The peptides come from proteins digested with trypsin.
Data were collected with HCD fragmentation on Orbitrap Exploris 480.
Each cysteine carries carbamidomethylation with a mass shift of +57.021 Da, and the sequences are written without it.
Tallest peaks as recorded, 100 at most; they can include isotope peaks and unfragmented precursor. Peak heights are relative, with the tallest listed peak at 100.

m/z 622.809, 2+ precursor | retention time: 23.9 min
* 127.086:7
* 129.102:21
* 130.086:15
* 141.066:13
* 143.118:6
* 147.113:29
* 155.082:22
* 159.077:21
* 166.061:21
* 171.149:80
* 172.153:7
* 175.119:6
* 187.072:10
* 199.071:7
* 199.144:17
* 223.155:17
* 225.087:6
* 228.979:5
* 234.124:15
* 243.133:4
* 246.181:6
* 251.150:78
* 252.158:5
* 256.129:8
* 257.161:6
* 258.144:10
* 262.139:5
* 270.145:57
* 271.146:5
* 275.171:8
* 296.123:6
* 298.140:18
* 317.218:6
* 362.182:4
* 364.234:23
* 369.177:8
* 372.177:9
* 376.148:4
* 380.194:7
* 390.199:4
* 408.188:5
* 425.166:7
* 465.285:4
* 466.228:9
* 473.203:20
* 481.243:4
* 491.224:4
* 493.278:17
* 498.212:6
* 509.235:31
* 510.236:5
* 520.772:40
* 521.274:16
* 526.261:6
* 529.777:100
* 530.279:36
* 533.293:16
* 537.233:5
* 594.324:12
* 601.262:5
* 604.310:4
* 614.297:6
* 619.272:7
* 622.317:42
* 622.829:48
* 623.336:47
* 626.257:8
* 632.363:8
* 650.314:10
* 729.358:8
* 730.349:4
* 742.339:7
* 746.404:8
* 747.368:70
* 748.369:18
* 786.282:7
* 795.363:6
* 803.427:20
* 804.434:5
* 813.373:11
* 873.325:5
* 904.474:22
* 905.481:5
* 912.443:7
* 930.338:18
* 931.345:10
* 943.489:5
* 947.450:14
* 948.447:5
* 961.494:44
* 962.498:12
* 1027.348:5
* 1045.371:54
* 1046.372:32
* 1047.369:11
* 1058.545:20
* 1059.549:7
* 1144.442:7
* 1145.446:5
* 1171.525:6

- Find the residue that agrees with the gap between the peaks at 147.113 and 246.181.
  The interval measures 99.068 and matches valine (V), residue mass 99.068.

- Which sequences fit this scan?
  GEPGTGNVSEAVK (very high)

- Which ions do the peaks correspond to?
  129.102  y_1-H2O
130.086  y_1-NH3
147.113  y_1
159.077  a_2
187.072  b_2
246.181  y_2
256.129  a_3
317.218  y_3
520.772  y_11-H2O++
521.274  y_11-H2O++ M+1
526.261  int. PGTGNV
529.777  y_11++
530.279  y_11++ M+1
533.293  y_5
614.297  prec-NH3++
632.363  y_6
746.404  y_7
803.427  y_8
804.434  y_8 M+1
904.474  y_9
905.481  y_9 M+1
943.489  y_10-H2O
961.494  y_10
962.498  y_10 M+1
1058.545  y_11
1059.549  y_11 M+1